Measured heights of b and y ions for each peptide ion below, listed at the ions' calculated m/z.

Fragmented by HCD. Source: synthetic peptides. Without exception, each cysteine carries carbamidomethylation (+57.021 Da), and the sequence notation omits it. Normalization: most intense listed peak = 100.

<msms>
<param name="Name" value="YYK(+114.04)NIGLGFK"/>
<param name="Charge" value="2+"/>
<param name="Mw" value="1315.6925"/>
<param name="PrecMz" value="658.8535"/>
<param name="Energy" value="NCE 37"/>
<mz>147.113 294.181 327.134 351.203 464.287 495.790 521.308 569.272 577.322 634.392 683.315 748.435 796.399 853.420 966.504 990.573 1153.636</mz>
<rel_int>37 25 7 62 24 5 100 32 10 46 2 84 3 2 1 53 13</rel_int>
<label>"y1" "y2" "b2" "y3" "y4" "y8 2+" "y5" "b3" "y9 2+" "y6" "b4" "y7" "b5" "b6" "b7" "y8" "y9"</label>
</msms>

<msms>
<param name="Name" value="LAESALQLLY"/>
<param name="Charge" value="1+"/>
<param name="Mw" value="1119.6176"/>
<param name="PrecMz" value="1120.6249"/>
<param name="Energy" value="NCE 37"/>
<mz>182.081 185.128 295.165 314.171 401.203 472.240 585.324 713.383 826.467</mz>
<rel_int>8 100 10 53 53 98 35 19 7</rel_int>
<label>"y1" "b2" "y2" "b3" "b4" "b5" "b6" "b7" "b8"</label>
</msms>

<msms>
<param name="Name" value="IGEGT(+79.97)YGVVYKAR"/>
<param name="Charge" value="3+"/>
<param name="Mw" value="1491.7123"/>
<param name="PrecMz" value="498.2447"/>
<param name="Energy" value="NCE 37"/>
<mz>171.113 175.119 246.156 269.161 300.155 318.695 368.229 374.251 396.740 537.314 568.779 597.289 636.383 690.321 735.451 792.473 955.536 1136.550 1193.571</mz>
<rel_int>17 26 26 4 1 4 2 42 6 100 14 21 92 2 19 72 5 3 6</rel_int>
<label>"b2" "y1" "y2" "y4 2+" "b3" "y5 2+" "y6 2+" "y3" "y7 2+" "y4" "y9 2+" "y10 2+" "y5" "y12 2+" "y6" "y7" "y8" "y9" "y10"</label>
</msms>

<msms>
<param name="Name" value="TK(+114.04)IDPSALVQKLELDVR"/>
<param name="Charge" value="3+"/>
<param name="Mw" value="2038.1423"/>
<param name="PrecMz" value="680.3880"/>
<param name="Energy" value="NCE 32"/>
<mz>175.119 274.187 344.193 414.217 436.764 457.277 500.793 502.298 550.327 572.304 606.869 631.341 642.388 685.904 734.430 744.425 756.389 791.944 827.426 848.486 872.520 883.488 940.510 1000.579 1039.578 1099.647 1167.637 1212.731</mz>
<rel_int>11 30 27 3 8 16 3 8 4 12 4 23 8 4 100 45 4 36 22 60 27 3 17 34 7 20 4 5</rel_int>
<label>"y1" "y2" "b2" "b7 2+" "y7 2+" "b3" "y8 2+" "y4" "y9 2+" "b4" "y10 2+" "y5" "y11 2+" "y12 2+" "y13 2+" "y6" "b6" "y14 2+" "b7" "y15 2+" "y7" "b15 2+" "b8" "y8" "b9" "y9" "b10" "y10"</label>
</msms>

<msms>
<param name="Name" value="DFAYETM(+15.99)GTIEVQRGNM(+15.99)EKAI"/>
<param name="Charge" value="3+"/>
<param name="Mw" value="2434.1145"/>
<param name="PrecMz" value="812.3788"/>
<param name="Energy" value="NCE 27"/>
<mz>263.103 331.234 334.140 497.203 581.306 626.246 645.827 702.369 752.893 778.376 781.404 854.921 905.445 969.967 1051.498 1062.536 1087.017 1161.604</mz>
<rel_int>96 4 90 13 4 6 6 5 6 3 39 32 99 100 94 4 60 4</rel_int>
<label>"b2" "y3" "b3" "b4" "y10 2+" "b5" "y11 2+" "y12 2+" "y13 2+" "y7" "y14 2+" "y15 2+" "y16 2+" "y17 2+" "y18 2+" "y9" "y19 2+" "y10"</label>
</msms>

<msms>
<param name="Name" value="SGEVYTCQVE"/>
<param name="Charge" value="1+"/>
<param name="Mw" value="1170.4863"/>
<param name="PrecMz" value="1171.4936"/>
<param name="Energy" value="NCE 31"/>
<mz>145.061 148.060 274.103 373.172 375.187 535.218 536.235 636.266 637.283 797.313 925.372 1024.440</mz>
<rel_int>10 17 100 78 20 48 45 10 37 19 25 15</rel_int>
<label>"b2" "y1" "b3" "b4" "y3" "y4" "b5" "y5" "b6" "b7" "b8" "b9"</label>
</msms>

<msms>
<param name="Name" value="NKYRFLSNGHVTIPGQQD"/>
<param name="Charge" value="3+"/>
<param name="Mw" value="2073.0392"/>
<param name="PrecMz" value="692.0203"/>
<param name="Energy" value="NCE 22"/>
<mz>134.045 262.103 544.236 658.847 683.341 709.378 765.912 814.439 842.950 906.979</mz>
<rel_int>7 24 38 7 10 17 100 7 14 72</rel_int>
<label>"y1" "y2" "y5" "b11 2+" "y13 2+" "b5" "b13 2+" "b14 2+" "b15 2+" "b16 2+"</label>
</msms>

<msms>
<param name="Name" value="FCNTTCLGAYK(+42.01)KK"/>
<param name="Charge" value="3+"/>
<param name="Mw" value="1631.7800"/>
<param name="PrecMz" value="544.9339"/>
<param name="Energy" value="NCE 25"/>
<mz>147.113 308.106 505.279 555.802 606.326 608.377 663.348 736.435 743.363 849.519 1009.550</mz>
<rel_int>2 20 5 10 17 2 100 10 44 2 2</rel_int>
<label>"y1" "b2" "y8 2+" "y9 2+" "y10 2+" "y4" "y11 2+" "y6" "y12 2+" "y7" "y8"</label>
</msms>

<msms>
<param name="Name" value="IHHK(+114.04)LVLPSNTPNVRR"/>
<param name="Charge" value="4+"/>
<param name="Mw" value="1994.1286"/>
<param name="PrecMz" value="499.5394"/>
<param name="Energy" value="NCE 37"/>
<mz>175.119 251.150 315.677 321.196 347.525 372.219 388.209 421.753 428.741 472.257 520.783 577.325 582.336 626.860 627.359 630.347 641.384 683.402 743.431 842.500 943.507</mz>
<rel_int>20 13 3 4 7 8 12 6 9 24 100 16 3 8 4 12 12 4 8 8 3</rel_int>
<label>"y1" "b2" "b4 2+" "y5 2+" "y9 3+" "b5 2+" "b3" "b6 2+" "y7 2+" "y8 2+" "y9 2+" "y10 2+" "y14 3+" "y11 2+" "b10 2+" "b4" "y5" "y12 2+" "b5" "b6" "y8"</label>
</msms>

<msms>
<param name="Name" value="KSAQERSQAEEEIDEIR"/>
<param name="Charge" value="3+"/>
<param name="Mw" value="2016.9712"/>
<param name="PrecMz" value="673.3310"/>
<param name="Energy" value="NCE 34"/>
<mz>175.119 216.134 288.203 394.206 417.246 458.236 493.754 532.273 544.273 558.276 622.797 645.357 687.318 737.860 774.399 801.374 802.382 865.895 866.411 901.929 903.442 915.464 945.445 986.501 1032.484 1103.521 1115.544 1318.612</mz>
<rel_int>33 5 51 1 34 4 3 16 3 6 5 16 8 8 13 5 9 2 13 39 13 1 100 2 6 5 1 1</rel_int>
<label>"y1" "b2" "y2" "b7 2+" "y3" "b8 2+" "b9 2+" "y4" "b5" "b10 2+" "b11 2+" "y5" "b12 2+" "y12 2+" "y6" "b14 2+" "y13 2+" "b15 2+" "y14 2+" "y15 2+" "y7" "b8" "y16 2+" "b9" "y8" "y9" "b10" "y11"</label>
</msms>

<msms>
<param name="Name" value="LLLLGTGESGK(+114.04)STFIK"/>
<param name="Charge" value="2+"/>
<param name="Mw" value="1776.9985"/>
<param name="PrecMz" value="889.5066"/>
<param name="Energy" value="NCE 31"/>
<mz>147.113 227.175 260.197 340.259 407.265 453.344 508.313 584.304 595.345 634.828 663.338 719.880 776.422 894.504 981.536 1110.579 1167.600 1268.648 1325.670 1438.754 1551.838</mz>
<rel_int>9 100 8 63 6 6 7 4 10 5 18 21 20 13 23 10 36 20 66 16 7</rel_int>
<label>"y1" "b2" "y2" "b3" "y3" "b4" "y4" "y10 2+" "y5" "y11 2+" "y12 2+" "y13 2+" "y14 2+" "y7" "y8" "y9" "y10" "y11" "y12" "y13" "y14"</label>
</msms>

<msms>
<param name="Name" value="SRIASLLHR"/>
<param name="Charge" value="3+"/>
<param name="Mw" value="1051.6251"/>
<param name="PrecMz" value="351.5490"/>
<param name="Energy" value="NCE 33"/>
<mz>156.593 175.119 213.135 244.140 312.178 357.224 425.262 428.262 515.294 538.346 625.378 628.378</mz>
<rel_int>12 100 5 25 66 20 66 27 59 7 10 20</rel_int>
<label>"y2 2+" "y1" "y3 2+" "b2" "y2" "b3" "y3" "b4" "b5" "y4" "y5" "b6"</label>
</msms>

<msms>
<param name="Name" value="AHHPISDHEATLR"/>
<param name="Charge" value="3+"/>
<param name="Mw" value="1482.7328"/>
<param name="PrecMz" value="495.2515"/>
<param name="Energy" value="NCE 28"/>
<mz>175.119 209.103 346.162 363.698 389.251 448.212 460.288 464.728 512.733 521.270 569.796 589.330 638.326 726.389 758.358 928.448 1041.532</mz>
<rel_int>22 71 27 10 4 9 16 9 5 5 100 17 69 5 7 10 7</rel_int>
<label>"y1" "b2" "b3" "y6 2+" "y3" "b8 2+" "y4" "y8 2+" "b9 2+" "y9 2+" "y10 2+" "y5" "y11 2+" "y6" "b7" "y8" "y9"</label>
</msms>

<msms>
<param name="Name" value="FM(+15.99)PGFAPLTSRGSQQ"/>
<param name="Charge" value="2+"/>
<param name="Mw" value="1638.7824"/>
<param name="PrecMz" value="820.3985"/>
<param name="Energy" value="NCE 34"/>
<mz>147.076 295.111 449.185 487.257 522.775 575.290 596.254 662.322 667.291 673.347 763.369 876.453 973.506 1044.543 1191.612 1248.633 1345.686</mz>
<rel_int>4 18 3 6 1 4 1 6 1 13 9 5 100 30 10 10 71</rel_int>
<label>"y1" "b2" "b4" "y9 2+" "y10 2+" "y5" "b5" "y6" "b6" "y13 2+" "y7" "y8" "y9" "y10" "y11" "y12" "y13"</label>
</msms>